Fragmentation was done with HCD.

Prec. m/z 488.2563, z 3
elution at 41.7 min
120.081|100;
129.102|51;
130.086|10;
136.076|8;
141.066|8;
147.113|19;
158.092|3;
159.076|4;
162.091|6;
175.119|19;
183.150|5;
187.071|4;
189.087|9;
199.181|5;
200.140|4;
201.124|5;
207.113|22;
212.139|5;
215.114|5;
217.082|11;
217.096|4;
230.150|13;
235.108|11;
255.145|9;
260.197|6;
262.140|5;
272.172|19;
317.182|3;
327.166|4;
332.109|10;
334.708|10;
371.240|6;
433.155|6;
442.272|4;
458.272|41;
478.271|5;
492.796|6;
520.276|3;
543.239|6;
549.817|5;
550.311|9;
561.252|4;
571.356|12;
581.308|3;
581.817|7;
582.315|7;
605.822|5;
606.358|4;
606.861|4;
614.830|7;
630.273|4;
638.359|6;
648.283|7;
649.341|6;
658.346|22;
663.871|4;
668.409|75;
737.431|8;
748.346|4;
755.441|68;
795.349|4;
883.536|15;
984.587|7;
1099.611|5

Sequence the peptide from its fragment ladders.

The precursor ion at m/z 488.2563 carries charge 3+, so its neutral mass is 1461.747 Da.

y series (read from the C-terminus; start 19.018, water plus a proton):
y1 175.119: +156.101 = R
y2 272.172: +97.053 = P
y3 371.240: +99.068 = V
y4 458.272: +87.032 = S
y5 571.356: +113.084 = L/I
y6 668.409: +97.053 = P
y7 755.441: +87.032 = S
y8 883.536: +128.095 = K
y9 984.587: +101.051 = T
y10 1099.611: +115.024 = D
Delta mass, final y ion to intact peptide (MH+): 363.14 = a stretch of undetermined residues

b ions in order from the N-terminus, measured from a proton (1.007):
b2 235.108: +234.101 = a gap consistent with A + Y, or F + S, or H + P
b? 795.349: +560.241 = a stretch of undetermined residues

The complement of y 1099.611 lies 129.04 from b 235.108: E

Sequence with mass gaps: (234.101 Da)EDTKSPLSVPR. Any L could be I.

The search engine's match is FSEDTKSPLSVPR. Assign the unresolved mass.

FS accounts for the 234.101 gap (calc. 234.100).
Calculated mass 1461.746 Da; observed 1461.747 Da.

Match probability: 0.99
What each peak is: [(120.081, "immonium F"), (158.092, "y1-NH3"), (175.119, "y1"), (189.087, "SE-CO internal"), (201.124, "LS internal"), (207.113, "a2"), (212.139, "TK-H2O internal"), (217.082, "SE internal"), (217.096, "b2-H2O"), (230.150, "TK internal"), (235.108, "b2"), (255.145, "y2-NH3"), (272.172, "y2"), (317.182, "TKS internal"), (332.109, "SED internal"), (334.708, "y6++"), (371.240, "y3"), (433.155, "SEDT internal"), (442.272, "y8++"), (458.272, "y4"), (492.796, "y9++"), (550.311, "y10++"), (571.356, "y5"), (605.822, "y11-H2O++"), (614.830, "y11++"), (649.341, "y12-H2O++"), (658.346, "y12++"), (668.409, "y6"), (737.431, "y7-H2O"), (755.441, "y7"), (795.349, "b7"), (883.536, "y8"), (984.587, "y9"), (1099.611, "y10")]